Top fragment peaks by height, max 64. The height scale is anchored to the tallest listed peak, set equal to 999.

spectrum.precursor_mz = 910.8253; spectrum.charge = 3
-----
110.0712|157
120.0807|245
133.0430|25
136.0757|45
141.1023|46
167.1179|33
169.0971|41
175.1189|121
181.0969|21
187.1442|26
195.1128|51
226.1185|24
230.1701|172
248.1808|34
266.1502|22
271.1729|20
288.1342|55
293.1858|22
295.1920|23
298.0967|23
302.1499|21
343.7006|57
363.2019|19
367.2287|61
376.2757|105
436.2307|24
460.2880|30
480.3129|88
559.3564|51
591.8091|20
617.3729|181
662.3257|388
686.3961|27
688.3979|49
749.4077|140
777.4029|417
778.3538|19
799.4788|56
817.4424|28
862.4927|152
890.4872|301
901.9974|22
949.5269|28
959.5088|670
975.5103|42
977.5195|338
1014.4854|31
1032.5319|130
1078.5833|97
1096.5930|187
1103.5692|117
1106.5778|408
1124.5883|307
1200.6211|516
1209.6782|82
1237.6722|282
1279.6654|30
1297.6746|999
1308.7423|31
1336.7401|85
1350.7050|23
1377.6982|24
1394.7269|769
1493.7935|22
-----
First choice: (tmt)-HLHC(cam)ISFLVPPPAGGTEEVATIR
Probability correct: 0.99
Precursor error: +0.5 ppm
Explained intensity: 87%
Bond coverage: 19 of 22
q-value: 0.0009
Labelled peaks: 110.0712 = H immonium | 120.0807 = F immonium | 133.0430 = C(cam) immonium | 141.1023 = int PA-CO | 167.1179 = int PP-CO | 169.0971 = int PA | 175.1189 = y1+ | 195.1128 = int PP | 226.1185 = int PAG | 230.1701 = tag ion | 266.1502 = int PPA | 271.1729 = y2-NH3+ | 298.0967 = int HC(cam) | 363.2019 = int PPPA | 367.2287 = b1+ | 460.2880 = y4+ | 480.3129 = b2+ | 559.3564 = y5+ | 591.8091 = y12-H2O++ | 617.3729 = b3+ | 688.3979 = y6+ | 749.4077 = a4+ | 777.4029 = b4+ | 817.4424 = y7+ | 862.4927 = a5+ | 890.4872 = b5+ | 949.5269 = a6+ | 959.5088 = b6-H2O+ | 975.5103 = y9+ | 977.5195 = b6+ | 1032.5319 = y10+ | 1096.5930 = a7+ | 1103.5692 = y11+ | 1106.5778 = b7-H2O+ | 1124.5883 = b7+ | 1200.6211 = y12+ | 1209.6782 = a8+ | 1237.6722 = b8+ | 1279.6654 = y13-H2O+ | 1297.6746 = y13+ | 1308.7423 = a9+ | 1336.7401 = b9+ | 1377.6982 = y14-NH3+ | 1394.7269 = y14+ | 1493.7935 = y15+

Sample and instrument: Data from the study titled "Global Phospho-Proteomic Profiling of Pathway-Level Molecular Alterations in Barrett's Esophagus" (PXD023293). The sample was obtained from Homo sapiens. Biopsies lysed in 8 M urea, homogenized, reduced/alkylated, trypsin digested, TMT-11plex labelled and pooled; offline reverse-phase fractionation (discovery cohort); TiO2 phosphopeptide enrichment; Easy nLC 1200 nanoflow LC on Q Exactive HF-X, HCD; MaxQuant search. Sample conditions: material: esophageal biopsy; multiplexed: Barrett's esophagus, paired adjacent normal and non-Barrett's control biopsies. For digestion, trypsin was used. Data acquired on Q Exactive HF-X. The software merged each recognised isotope cluster into one peak at charge 1.